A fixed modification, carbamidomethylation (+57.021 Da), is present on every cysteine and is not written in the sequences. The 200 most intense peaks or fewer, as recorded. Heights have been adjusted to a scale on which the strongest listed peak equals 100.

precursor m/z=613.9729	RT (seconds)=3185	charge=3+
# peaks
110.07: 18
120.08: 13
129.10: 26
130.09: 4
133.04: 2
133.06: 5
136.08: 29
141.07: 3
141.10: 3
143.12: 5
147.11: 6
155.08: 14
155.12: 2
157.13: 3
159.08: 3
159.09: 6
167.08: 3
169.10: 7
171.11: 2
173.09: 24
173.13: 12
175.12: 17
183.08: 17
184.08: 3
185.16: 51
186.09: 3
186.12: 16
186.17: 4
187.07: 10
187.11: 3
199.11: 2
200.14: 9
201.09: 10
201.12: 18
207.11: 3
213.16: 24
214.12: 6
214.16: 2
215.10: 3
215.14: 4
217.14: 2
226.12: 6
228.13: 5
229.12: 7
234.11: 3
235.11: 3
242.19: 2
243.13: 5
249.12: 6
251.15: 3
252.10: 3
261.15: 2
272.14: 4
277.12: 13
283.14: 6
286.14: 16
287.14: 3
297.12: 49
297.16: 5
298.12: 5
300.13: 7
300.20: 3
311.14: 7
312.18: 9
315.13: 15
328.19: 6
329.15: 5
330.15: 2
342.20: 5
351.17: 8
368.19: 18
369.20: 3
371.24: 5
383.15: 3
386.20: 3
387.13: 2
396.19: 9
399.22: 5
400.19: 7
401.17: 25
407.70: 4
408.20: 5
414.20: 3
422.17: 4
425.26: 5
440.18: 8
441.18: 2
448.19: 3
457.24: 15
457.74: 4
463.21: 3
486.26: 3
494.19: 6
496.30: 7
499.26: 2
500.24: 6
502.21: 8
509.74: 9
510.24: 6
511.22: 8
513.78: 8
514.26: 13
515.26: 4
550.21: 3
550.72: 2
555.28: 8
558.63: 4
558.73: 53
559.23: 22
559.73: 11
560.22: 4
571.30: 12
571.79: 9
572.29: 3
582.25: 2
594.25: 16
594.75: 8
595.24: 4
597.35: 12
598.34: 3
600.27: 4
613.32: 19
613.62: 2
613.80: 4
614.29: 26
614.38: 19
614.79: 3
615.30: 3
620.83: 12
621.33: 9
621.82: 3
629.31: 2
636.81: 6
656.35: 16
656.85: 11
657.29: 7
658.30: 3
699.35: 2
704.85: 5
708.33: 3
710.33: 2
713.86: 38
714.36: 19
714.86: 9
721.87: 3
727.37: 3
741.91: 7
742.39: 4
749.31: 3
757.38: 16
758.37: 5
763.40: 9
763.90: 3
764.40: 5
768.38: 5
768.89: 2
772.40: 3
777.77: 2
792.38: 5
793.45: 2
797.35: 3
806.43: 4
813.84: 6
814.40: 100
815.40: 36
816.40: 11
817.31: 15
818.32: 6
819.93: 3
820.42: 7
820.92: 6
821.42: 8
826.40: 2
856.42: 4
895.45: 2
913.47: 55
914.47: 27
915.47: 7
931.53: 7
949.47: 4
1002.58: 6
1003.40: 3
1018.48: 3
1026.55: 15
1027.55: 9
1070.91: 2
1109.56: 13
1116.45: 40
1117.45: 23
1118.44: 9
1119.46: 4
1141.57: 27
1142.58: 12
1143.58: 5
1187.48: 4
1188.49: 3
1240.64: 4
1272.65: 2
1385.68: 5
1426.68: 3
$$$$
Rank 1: EANVDAVDIVGCTALHR
Est. probability: 0.99
Runners-up: -
PTMs: only the fixed ones
Formula: C76H126N24O27S
Monoisotopic mass: 1838.8945 Da
Precursor mass error: +1.3 ppm
Explained intensity: 53%
Backbone bonds with an ion: 15 of 16
Species: Mus musculus
Precursor neutral mass: 1838.897 Da
Fragment matches:
immonium H: 110.07
immonium C(cam): 133.04
internal AV-CO: 143.12
internal DA-CO: 159.08
internal AV: 171.11
a2: 173.09
y1: 175.12
b2-H2O: 183.08
b2-H2O M+1: 184.08
internal IV-CO: 185.16
internal AN: 186.09
internal NV-CO: 186.12
internal IV-CO M+1: 186.17
internal DA: 187.07
internal VD-CO: 187.11
b2: 201.09
internal DI-CO: 201.12
internal IV: 213.16
internal NV: 214.12
internal IV M+1: 214.16
internal VD: 215.10
internal DI: 229.12
internal LH: 251.15
internal VDA: 286.14
a3: 287.14
b3-H2O: 297.12
b3-H2O M+1: 298.12
y2: 312.18
b3: 315.13
internal VDI: 328.19
internal NVD: 329.15
internal NVD M+1: 330.15
a4: 386.20
b4-H2O: 396.19
internal AVDI: 399.22
internal ANVD: 400.19
internal DAVD: 401.17
y7++: 407.70
b4: 414.20
y3: 425.26
y8++: 457.24
y8++ M+1: 457.74
y4: 496.30
b5-H2O: 511.22
y9++: 513.78
y10++: 571.30
y10++ M+1: 571.79
y10++ M+2: 572.29
b6-H2O: 582.25
y5: 597.35
b6: 600.27
y11++: 620.83
y12++: 656.35
y12++ M+1: 656.85
y13-H2O++: 704.85
y13++: 713.86
y13++ M+1: 714.36
y6: 757.38
y14++: 763.40
y14++ M+1: 763.90
y14++ M+2: 764.40
y7: 814.40
y7 M+1: 815.40
y7 M+2: 816.40
y15++: 820.42
y15++ M+1: 820.92
y15++ M+2: 821.42
y8-H2O: 895.45
y8: 913.47
y8 M+1: 914.47
y8 M+2: 915.47
y9: 1026.55
y9 M+1: 1027.55
y10: 1141.57
y10 M+1: 1142.58
y10 M+2: 1143.58
y11: 1240.64

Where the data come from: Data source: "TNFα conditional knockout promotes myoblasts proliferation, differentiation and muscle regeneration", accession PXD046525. In terms of species, the sample is from Mus musculus. The sample: material: primary myoblasts; genotype: floxed control (Tnf flox); time: 2 days differentiation; extract: cytoplasmic protein fraction. The protease here was trypsin. Data were collected with HCD fragmentation on Orbitrap Exploris 480.